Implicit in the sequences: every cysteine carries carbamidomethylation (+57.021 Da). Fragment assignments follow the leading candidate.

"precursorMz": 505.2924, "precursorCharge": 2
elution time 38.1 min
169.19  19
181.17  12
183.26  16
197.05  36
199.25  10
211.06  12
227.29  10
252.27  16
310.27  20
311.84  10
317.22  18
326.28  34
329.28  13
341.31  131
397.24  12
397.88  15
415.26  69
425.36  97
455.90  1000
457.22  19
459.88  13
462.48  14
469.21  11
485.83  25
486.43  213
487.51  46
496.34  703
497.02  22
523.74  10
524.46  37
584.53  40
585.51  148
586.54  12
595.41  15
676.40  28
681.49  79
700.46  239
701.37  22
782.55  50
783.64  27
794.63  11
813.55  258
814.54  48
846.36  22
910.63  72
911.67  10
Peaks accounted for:
415.26: y3
486.43: y4
585.51: y5
700.46: y6
813.55: y7
910.63: y8
455.90: y8^2+
197.05: b2
425.36: b4
524.46: b5
496.34: precursor-18^2+
487.51: y4 13C
586.54: y5 13C
701.37: y6 13C
814.54: y7 13C
911.67: y8 13C
Rank 1: VPLDVAYAR[Label:13C(6)]
Conf.: confident
Elemental formula: C40[13C]6H74N12O13; Matched intensity: 80%; Backbone bonds with an ion: 6 of 8; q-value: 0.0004; Protein match: Plectin (Plec, Q9QXS1); Protein positions: 3296-3304; Protein's organism: Mus musculus; Measured neutral mass: 1008.570 Da; Order taken from the database: Y7-R9

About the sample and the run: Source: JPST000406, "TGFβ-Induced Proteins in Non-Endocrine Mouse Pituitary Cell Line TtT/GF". The sample under study is from Mus musculus. Sample conditions: strain: TtT/GF; material: cultured cells; silac mix: vehicle (light) and SB431542 TGFβ receptor I inhibitor (heavy); fraction: fraction 21. The peptides result from digestion with trypsin. The spectra were recorded on LTQ Orbitrap. Fragment masses are of low resolution, good to about 0.5 m/z.